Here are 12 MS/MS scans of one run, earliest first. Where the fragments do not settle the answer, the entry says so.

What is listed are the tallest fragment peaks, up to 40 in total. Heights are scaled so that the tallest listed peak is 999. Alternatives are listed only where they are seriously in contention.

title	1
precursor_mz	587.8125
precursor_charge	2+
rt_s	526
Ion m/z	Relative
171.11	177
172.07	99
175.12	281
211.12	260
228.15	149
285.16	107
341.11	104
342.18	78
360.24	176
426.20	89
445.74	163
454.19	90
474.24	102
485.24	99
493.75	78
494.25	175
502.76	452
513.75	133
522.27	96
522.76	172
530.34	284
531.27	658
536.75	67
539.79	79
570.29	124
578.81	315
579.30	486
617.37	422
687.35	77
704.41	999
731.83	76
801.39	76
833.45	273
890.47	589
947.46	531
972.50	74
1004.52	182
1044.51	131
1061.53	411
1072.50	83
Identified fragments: 171.11 b(2); 172.07 internal GN; 285.16 b(3); 445.74 y(8)(2+); 493.75 y(9)-H2O(2+); 494.25 y(9)-NH3(2+); 502.76 y(9)(2+); 522.27 y(10)-H2O(2+); 522.76 y(10)-NH3(2+); 531.27 y(10)(2+); 578.81 p-H2O(2+); 579.30 p-NH3(2+); 890.47 y(8); 1004.52 y(9); 1044.51 y(10)-NH3; 1061.53 y(10)
Sequences that fit: {"LGNNSDTGIRK": "90%"}
Molecular formula: C47H83N17O18 | Error: +0.2 ppm | Observed mass: 1173.610 Da | Stretches of unproven order: N4-K11

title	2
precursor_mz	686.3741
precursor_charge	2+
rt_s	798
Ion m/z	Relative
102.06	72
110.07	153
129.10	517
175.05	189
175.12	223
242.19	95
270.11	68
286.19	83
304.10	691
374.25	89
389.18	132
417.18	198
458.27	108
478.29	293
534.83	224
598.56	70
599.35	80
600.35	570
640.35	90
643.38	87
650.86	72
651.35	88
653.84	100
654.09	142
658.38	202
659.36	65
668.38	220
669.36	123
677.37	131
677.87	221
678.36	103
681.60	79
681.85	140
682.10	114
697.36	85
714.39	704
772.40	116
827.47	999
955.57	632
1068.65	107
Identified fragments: 102.06 imm. E; 175.05 b(2); 175.12 y(1); 242.19 internal IK; 286.19 y(2)-NH3; 304.10 b(3); 374.25 y(3); 389.18 a(4); 417.18 b(4); 478.29 y(8)(2+); 534.83 y(9)(2+); 599.35 y(10)(2+); 600.35 y(5); 640.35 b(6)-H2O; 650.86 y(11)(2+); 677.37 p-H2O(2+); 677.87 p-NH3(2+); 697.36 y(6)-NH3; 714.39 y(6); 772.40 b(7); 827.47 y(7); 955.57 y(8); 1068.65 y(9)
Sequences that fit: {"ACEIKLNPEAKR": "99%"}
Molecular formula: C58H102N18O18S | Error: -0.3 ppm | Observed mass: 1370.734 Da | Stretches of unproven order: P8-E9, A10-K11

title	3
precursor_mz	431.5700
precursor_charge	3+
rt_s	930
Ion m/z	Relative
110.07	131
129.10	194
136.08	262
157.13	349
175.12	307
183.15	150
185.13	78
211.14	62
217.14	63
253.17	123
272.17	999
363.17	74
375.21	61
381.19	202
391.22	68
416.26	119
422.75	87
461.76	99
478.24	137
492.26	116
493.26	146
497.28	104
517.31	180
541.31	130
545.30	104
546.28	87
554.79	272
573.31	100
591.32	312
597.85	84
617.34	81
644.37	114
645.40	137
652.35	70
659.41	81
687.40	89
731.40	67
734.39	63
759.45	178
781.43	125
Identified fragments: 136.08 imm. Y; 157.13 a(2); 175.12 y(1); 185.13 b(2); 416.26 y(3); 461.76 y(7)(2+); 497.28 y(8)(2+); 517.31 y(4); 554.79 y(9)(2+); 645.40 y(5); 759.45 y(6)
Sequences that fit: {"ALDAYNKTLQR": "99%"}
Molecular formula: C56H93N17O18 | Error: -0.2 ppm | Observed mass: 1291.688 Da | Stretches of unproven order: A1-L2, L9-Q10

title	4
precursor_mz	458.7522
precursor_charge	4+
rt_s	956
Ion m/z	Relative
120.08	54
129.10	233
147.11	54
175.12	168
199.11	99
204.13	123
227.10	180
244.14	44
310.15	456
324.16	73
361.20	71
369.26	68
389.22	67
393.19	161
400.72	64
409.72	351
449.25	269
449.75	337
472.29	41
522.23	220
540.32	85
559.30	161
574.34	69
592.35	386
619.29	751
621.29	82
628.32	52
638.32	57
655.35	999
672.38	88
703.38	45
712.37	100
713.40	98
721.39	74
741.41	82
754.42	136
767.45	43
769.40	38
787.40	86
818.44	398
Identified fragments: 120.08 imm. F; 175.12 y(1); 361.20 y(6)-H2O(2+); 409.72 b(7)(2+); 559.30 y(14)(3+); 721.39 y(6)-H2O; 818.44 b(7)
Sequences that fit: {"RISKFDAFKADQHIR": "60%"}
Observed mass: 1830.980 Da
Further peaks fit a co-eluting peptide: RIVNGDVPESMR, 3+, precursor 458.24. Ions: 369.26 b(3); 393.19 y(3); 522.23 y(4); 540.32 b(5); 619.29 y(5); 655.35 b(6); 754.42 b(7)

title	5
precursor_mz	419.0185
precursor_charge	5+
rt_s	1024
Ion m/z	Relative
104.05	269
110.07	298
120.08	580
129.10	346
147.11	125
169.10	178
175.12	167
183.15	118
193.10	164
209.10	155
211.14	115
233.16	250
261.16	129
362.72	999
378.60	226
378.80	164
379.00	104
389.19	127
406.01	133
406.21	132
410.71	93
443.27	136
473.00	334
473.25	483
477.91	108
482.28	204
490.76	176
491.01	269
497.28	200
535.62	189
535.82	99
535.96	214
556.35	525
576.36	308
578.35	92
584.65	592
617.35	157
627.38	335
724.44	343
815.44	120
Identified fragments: 104.05 imm. M; 110.07 imm. H; 120.08 imm. F; 175.12 y(1); 378.60 y(15)(5+); 378.80 y(15)(5+)+i; 379.00 y(15)(5+)+2i; 497.28 y(12)(3+); 535.62 y(13)(3+); 535.96 y(13)(3+)+i; 584.65 y(14)(3+)
Sequences that fit: {"MAHFDQERIPERVVHAR": "90%"}
Molecular formula: C90H143N31O25S | Error: -1.5 ppm | Observed mass: 2090.056 Da | Stretches of unproven order: M1-A2, Q6-A16

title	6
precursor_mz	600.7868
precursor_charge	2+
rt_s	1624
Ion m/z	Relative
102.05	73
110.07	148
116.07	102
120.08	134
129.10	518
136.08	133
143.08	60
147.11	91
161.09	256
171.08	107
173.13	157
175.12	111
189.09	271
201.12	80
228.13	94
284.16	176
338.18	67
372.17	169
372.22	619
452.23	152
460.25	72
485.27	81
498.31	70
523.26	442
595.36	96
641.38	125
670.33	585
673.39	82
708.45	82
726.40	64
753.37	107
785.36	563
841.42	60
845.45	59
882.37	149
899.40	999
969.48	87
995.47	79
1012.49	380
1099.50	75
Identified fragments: 120.08 imm. F; 136.08 imm. Y; 161.09 a(2); 171.08 b(2)-H2O; 173.13 internal SL-CO; 175.12 y(1); 189.09 b(2); 201.12 internal SL; 228.13 internal LN; 284.16 b(3)-H2O; 338.18 y(2); 452.23 y(3); 523.26 y(4); 670.33 y(5); 785.36 y(6); 882.37 y(7)-NH3; 899.40 y(7); 995.47 y(8)-NH3; 1012.49 y(8)
Sequences that fit: {"TSLNDFANYR": "99%"}
Molecular formula: C52H77N15O18 | Error: +1.6 ppm | Observed mass: 1199.559 Da | Stretches of unproven order: T1-S2

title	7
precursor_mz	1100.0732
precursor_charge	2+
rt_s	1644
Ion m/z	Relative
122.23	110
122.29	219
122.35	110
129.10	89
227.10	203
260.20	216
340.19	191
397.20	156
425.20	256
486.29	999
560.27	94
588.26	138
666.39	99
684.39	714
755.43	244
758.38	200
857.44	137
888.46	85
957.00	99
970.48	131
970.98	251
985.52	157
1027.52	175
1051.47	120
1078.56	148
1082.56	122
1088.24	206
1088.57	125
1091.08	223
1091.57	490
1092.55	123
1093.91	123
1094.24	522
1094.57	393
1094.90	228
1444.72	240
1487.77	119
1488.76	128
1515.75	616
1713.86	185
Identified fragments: 129.10 y(1)-H2O; 227.10 internal PE; 260.20 y(2); 340.19 internal PEL; 397.20 a(4); 425.20 b(4); 486.29 y(4); 560.27 a(5); 588.26 b(5); 684.39 y(6); 755.43 y(7); 758.38 b(13)(2+); 857.44 b(15)(2+); 970.48 b(17)(2+); 970.98 b(17)(2+)+i; 1444.72 b(12); 1515.75 b(13); 1713.86 b(15)
Sequences that fit: {"MVGHYWLRNSSLAPTPELK": "90%"}
Molecular formula: C100H155N27O27S | Error: +0.5 ppm | Observed mass: 2198.132 Da | Stretches of unproven order: M1-H4, W6-L12, P14-T15, P16-E17, L18-K19

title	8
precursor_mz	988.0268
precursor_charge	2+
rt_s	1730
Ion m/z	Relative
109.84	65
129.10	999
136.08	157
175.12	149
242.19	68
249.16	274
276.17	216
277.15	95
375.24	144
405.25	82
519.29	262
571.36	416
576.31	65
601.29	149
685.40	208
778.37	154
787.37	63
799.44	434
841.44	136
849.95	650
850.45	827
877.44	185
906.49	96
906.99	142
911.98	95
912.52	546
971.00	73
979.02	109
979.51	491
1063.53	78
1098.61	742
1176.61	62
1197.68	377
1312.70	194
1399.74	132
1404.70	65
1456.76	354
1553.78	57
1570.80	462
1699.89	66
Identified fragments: 136.08 imm. Y; 175.12 y(1); 242.19 internal LK; 249.16 a(2); 276.17 y(2); 277.15 b(2); 375.24 y(3); 405.25 b(3); 519.29 b(4); 571.36 y(5); 576.31 b(5); 685.40 y(6); 778.37 b(7); 799.44 y(7); 841.44 b(15)-H2O(2+); 849.95 y(15)(2+); 850.45 b(15)(2+); 877.44 b(8); 906.49 y(16)(2+); 906.99 y(16)(2+)+i; 912.52 y(8); 979.02 p-H2O(2+); 979.51 p-NH3(2+); 1063.53 b(9); 1098.61 y(9); 1176.61 b(10); 1197.68 y(10); 1312.70 y(11); 1399.74 y(12); 1404.70 b(12); 1456.76 y(13); 1553.78 y(14)-NH3; 1570.80 y(14); 1699.89 b(15)
Sequences that fit: {"YLKNGSDVWLNNPVVTR": "99%"}
Molecular formula: C89H139N25O26 | Error: +3.4 ppm | Observed mass: 1974.039 Da | Stretches of unproven order: P13-V14

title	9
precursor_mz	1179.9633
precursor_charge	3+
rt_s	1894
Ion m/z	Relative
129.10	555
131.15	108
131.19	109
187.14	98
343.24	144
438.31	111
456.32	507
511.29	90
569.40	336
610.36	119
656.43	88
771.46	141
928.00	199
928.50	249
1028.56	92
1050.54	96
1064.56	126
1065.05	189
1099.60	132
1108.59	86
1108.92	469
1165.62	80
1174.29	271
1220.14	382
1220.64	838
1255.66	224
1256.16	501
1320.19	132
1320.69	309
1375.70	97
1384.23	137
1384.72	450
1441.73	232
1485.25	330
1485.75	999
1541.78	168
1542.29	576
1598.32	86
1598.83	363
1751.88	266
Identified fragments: 187.14 a(2); 343.24 b(3); 438.31 b(4)-H2O; 456.32 b(4); 569.40 b(5); 656.43 b(6); 771.46 b(7); 928.00 y(18)(2+); 928.50 y(18)(2+)+i; 1028.56 b(9); 1050.54 y(11); 1064.56 y(21)(2+); 1099.60 b(10); 1174.29 p-NH3(3+); 1220.14 y(24)(2+); 1220.64 y(24)(2+)+i; 1255.66 y(25)(2+); 1256.16 y(25)(2+)+i; 1320.19 y(26)(2+); 1320.69 y(26)(2+)+i; 1375.70 y(27)-NH3(2+); 1384.23 y(27)(2+); 1441.73 y(28)(2+); 1485.25 y(29)(2+); 1485.75 y(29)(2+)+i; 1541.78 y(30)(2+); 1542.29 y(30)(2+)+i; 1598.32 y(31)(2+)
Sequences that fit: {"TLKLLSDQEAPTLGTDAYRLTVTPQGAHLASGGR": "90%"}
Molecular formula: C153H253N45O51 | Error: +2.6 ppm | Observed mass: 3536.868 Da | Stretches of unproven order: T1-K3, P11-L13, G14-D16, A17-T23, P24-R34

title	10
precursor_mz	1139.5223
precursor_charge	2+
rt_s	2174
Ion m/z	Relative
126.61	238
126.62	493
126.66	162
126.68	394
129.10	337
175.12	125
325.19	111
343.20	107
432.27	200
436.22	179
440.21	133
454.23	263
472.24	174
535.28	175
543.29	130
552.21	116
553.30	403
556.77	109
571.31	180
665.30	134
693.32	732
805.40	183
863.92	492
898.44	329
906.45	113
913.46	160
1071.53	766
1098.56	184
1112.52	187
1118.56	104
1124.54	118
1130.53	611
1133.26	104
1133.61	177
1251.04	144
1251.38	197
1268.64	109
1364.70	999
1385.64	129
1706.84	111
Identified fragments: 175.12 y(1); 432.27 y(3); 552.21 b(5); 665.30 b(6); 693.32 y(12)(2+); 863.92 y(15)(2+); 898.44 y(7); 1385.64 y(12)
Sequences that fit: {"SMAFDIIDASDVDSYTDRTR": "90%"}
Molecular formula: C95H148N26O37S | Error: +3.6 ppm | Observed mass: 2277.030 Da | Stretches of unproven order: S1-D5, I7-D8, A9-D13, S14-D17, R18-T19

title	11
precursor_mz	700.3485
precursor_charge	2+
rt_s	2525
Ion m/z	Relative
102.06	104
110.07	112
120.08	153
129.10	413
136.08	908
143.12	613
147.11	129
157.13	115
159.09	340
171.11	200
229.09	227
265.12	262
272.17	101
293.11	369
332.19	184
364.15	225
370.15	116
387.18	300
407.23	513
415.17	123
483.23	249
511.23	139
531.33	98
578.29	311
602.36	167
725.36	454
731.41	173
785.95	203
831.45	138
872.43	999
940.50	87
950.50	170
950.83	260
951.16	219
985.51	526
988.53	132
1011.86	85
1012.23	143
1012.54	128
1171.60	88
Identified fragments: 120.08 imm. F; 129.10 y(1)-H2O; 136.08 imm. Y; 147.11 y(1); 159.09 imm. W; 229.09 b(3); 387.18 a(4); 407.23 y(3); 415.17 b(4); 511.23 b(5)-NH3; 578.29 y(5); 725.36 y(6); 872.43 y(7); 985.51 y(8); 1171.60 y(9)
Sequences that fit: {"GGNWLFFGNPYK": "90%"}
Molecular formula: C69H90N16O16 | Error: +7.4 ppm | Observed mass: 1398.682 Da | Stretches of unproven order: G1-N3, G8-N9, P10-Y11
Further peaks fit a co-eluting peptide: AVYEALGWDVRQIDGHDIRAIESAVEAAKNAK, 5+, precursor 699.97. Ions: 171.11 b(2); 332.19 y(3); 531.33 y(5); 602.36 y(6); 731.41 y(7)

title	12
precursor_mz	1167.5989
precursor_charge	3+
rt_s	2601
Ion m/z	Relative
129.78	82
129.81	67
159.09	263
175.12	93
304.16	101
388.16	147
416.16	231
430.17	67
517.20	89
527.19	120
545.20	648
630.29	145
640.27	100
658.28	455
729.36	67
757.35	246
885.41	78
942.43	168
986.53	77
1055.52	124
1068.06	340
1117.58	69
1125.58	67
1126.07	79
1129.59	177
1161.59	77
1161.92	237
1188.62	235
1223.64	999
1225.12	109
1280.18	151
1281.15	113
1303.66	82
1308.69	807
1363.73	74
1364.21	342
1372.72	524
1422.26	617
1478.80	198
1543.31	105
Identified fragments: 159.09 imm. W; 175.12 y(1); 304.16 y(2); 388.16 a(4); 416.16 b(4); 517.20 a(5); 527.19 b(5)-H2O; 545.20 b(5); 630.29 a(6); 640.27 b(6)-H2O; 658.28 b(6); 729.36 a(7); 757.35 b(7); 885.41 b(8); 942.43 b(9); 1055.52 b(10); 1068.06 y(18)(2+); 1117.58 y(9); 1125.58 y(19)(2+); 1161.59 p-H2O(3+); 1161.92 p-NH3(3+); 1188.62 y(10); 1223.64 y(21)(2+); 1280.18 y(22)(2+); 1303.66 y(11); 1308.69 y(23)(2+); 1363.73 y(24)-H2O(2+); 1364.21 y(24)-NH3(2+); 1372.72 y(24)(2+); 1422.26 y(25)(2+); 1478.80 y(26)(2+); 1543.31 y(27)(2+)
Sequences that fit: {"DGGWEIVQGLPVDAFSREKIDATVNELKEER": "90%"}
Molecular formula: C153H242N42O52 | Error: +4.7 ppm | Observed mass: 3499.775 Da | Stretches of unproven order: D1-W4, P11-V12, A14-I20, T23-E29

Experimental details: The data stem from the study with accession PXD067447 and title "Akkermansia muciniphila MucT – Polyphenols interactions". Sample origin: Akkermansia muciniphila ATCC BAA-835. The sample was digested using trypsin. Setup: Orbitrap Exploris 480, HCD.